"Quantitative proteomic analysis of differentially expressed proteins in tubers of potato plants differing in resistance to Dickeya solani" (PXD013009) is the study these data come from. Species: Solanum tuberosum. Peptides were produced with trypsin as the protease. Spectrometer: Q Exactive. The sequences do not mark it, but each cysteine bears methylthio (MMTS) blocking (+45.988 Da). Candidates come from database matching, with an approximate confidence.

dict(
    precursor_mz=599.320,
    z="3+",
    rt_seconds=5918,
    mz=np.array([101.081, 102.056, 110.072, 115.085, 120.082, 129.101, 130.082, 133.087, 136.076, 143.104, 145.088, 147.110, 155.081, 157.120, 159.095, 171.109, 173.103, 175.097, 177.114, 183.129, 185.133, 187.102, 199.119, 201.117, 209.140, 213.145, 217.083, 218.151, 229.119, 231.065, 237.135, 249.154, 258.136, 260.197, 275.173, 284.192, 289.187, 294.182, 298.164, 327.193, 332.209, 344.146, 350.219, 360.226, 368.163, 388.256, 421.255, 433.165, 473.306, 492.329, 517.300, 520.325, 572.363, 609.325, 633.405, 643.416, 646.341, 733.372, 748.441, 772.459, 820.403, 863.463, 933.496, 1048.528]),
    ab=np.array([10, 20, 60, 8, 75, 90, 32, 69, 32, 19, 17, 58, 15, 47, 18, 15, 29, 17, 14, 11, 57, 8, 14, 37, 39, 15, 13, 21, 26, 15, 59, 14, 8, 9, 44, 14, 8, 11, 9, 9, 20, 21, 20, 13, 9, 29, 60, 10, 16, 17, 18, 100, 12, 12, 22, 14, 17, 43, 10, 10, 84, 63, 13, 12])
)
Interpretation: HVLAVLDDLSSEELGAK
How sure: firm
Molecular formula: C78H130N20O28 | Calculated monoisotopic mass: 1794.9363 Da | Explained intensity: 53% | Protein: glycine--tRNA ligase (KY290_019018, A0ABQ7VFV0) | Protein positions: 135-151
Peak labels: imm. E 102.056, imm. H 110.072, y(1)-H2O 129.101, a(2) 209.140, int SE 217.083, y(2) 218.151, int LD 229.119, b(2) 237.135, y(3) 275.173, b(3)-H2O 332.209, int LDD 344.146, b(3) 350.219, y(4) 388.256, b(4) 421.255, a(5) 492.329, y(5) 517.300, b(5) 520.325, b(6) 633.405, y(6) 646.341, y(7) 733.372, b(7) 748.441, y(8) 820.403, b(8) 863.463, y(9) 933.496, y(10) 1048.528